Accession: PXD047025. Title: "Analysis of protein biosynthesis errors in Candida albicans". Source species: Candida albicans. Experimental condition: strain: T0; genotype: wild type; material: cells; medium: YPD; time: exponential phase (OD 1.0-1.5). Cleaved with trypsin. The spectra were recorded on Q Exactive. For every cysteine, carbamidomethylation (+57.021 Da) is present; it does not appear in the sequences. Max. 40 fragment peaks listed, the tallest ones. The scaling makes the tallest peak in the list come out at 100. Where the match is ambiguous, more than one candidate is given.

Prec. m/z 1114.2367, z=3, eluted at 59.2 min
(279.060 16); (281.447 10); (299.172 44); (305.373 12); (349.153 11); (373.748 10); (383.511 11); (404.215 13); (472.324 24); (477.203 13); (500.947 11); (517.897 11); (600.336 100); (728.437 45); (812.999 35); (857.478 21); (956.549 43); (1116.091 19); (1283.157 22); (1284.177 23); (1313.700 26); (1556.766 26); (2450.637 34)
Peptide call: INAYQSTPSHIELTLTEEDEIVEKPVEQK (confidence 90%)
Mods: none; Molecular formula: C146H234N36O53; Monoisotopic mass: 3339.6722 Da; Precursor mass error: +4.8 ppm; Explained intensity: 52%; Bonds covered: 7 of 28; From protein: Large ribosomal subunit protein uL22 (RPL17B, Q59TE0); Location: 136-164; Taxon: Candida albicans; Order not shown by the fragments: I1-A3, Y4-E18, D19-I21, P25-V26, E27-K29
Fragment assignments: b3 at 299.172; int NAY at 349.153; y3 at 404.215; y5 at 600.336; y6 at 728.437; y7 at 857.478; y8 at 956.549; y11 at 1313.700